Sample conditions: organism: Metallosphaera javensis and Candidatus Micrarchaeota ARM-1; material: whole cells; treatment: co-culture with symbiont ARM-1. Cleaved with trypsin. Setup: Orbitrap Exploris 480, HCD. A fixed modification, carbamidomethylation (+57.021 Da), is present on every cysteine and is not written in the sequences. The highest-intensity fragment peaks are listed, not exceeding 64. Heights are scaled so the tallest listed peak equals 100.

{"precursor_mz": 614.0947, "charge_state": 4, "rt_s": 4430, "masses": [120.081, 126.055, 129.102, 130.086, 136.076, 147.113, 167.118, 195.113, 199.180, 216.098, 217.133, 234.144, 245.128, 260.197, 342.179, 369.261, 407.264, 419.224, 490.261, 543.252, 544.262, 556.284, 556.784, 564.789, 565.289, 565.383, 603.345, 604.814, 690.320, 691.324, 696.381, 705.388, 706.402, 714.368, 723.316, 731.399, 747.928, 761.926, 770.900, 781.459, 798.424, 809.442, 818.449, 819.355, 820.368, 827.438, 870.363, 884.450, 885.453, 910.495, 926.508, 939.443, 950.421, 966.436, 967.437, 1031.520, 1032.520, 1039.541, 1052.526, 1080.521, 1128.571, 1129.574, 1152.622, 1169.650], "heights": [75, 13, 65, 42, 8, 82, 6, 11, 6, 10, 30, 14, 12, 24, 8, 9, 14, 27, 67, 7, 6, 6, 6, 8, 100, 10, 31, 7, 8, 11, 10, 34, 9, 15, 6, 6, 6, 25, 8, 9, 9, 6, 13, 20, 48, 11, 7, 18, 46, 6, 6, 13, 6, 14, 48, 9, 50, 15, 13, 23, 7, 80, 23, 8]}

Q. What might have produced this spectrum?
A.
* IRVPVTDEELKEILSQIAGQSK (0.99)

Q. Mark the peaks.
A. 129.102 [y1-18], 130.086 [y1-17], 147.113 [y1], 234.144 [y2], 369.261 [b3], 419.224 [y4], 490.261 [y5], 565.383 [b5], 603.345 [y6], 696.381 [b12-18^2], 705.388 [b12^2], 714.368 [y7-17], 731.399 [y7], 761.926 [b13^2], 781.459 [b7], 910.495 [b8], 1039.541 [b9], 1152.622 [b10]

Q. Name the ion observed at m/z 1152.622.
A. At m/z 1152.622: b10, corresponding to the first 10 residues (IRVPVTDEEL), charge 1+.

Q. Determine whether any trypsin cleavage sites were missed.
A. 2 altogether: after R2 and K11.

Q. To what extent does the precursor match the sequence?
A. From the calculated m/z, 614.0957, an error of -1.6 ppm follows.